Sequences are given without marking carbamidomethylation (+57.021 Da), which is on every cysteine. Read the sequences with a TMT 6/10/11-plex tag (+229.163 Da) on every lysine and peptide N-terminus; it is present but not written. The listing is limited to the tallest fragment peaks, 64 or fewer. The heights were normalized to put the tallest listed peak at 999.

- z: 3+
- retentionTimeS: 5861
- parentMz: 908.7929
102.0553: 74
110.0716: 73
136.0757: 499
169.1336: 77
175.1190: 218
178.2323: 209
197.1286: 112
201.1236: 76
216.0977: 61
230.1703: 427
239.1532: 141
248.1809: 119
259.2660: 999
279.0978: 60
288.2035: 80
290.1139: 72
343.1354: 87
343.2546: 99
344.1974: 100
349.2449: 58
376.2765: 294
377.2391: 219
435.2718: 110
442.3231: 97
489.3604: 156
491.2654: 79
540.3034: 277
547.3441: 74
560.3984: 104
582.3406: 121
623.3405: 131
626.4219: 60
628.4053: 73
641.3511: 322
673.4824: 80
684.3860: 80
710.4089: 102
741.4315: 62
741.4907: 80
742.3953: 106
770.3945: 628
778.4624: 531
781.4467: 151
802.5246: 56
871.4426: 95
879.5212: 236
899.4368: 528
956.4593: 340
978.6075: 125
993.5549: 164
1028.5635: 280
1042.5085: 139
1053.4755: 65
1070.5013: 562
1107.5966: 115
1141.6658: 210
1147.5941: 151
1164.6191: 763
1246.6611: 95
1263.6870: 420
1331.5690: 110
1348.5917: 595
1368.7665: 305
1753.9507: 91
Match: FYTEEGNYDIVGNNTPVFFIR, almost certain
PTMs: only the fixed ones
Formula: C124[13C]4H183N28[15N]O37
Mass error: +4.9 ppm
Share of listed intensity explained: 65%
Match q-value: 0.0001
From protein: Vegetative catalase (katA, P26901)
Position in protein: 115-135
Measured neutral mass: 2723.357 Da
Fragment assignments:
  175.12 y1
  288.20 y2
  435.27 y3
  582.34 y4
  778.46 y6
  993.55 y8
  1107.60 y9
  1164.62 y10
  1263.69 y11
  1042.51 y18++
  377.24 b1
  540.30 b2
  641.35 b3
  770.39 b4
  899.44 b5
  956.46 b6
  1070.50 b7
  1348.59 b9
  1147.59 y10-NH3
  1246.66 y11-NH3
  623.34 b3-H2O
  1053.48 b7-NH3
  1331.57 b9-NH3
  349.24 a1
  742.40 a4
  871.44 a5
  169.13 internal PV-CO
  197.13 internal PV
  216.10 internal NT
  279.10 internal YD
  344.20 internal PVF
  491.27 internal PVFF
  102.06 Imm-E
  136.08 Imm-Y
  230.17 cleaved tag

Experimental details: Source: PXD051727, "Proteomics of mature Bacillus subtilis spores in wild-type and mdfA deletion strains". Sample species: Bacillus subtilis PY79. Experimental condition: strain: PY79; material: mature spores; extract: high pH reversed-phase peptide fraction; fraction: 5. Proteolysis was carried out with trypsin. Run on Orbitrap Fusion.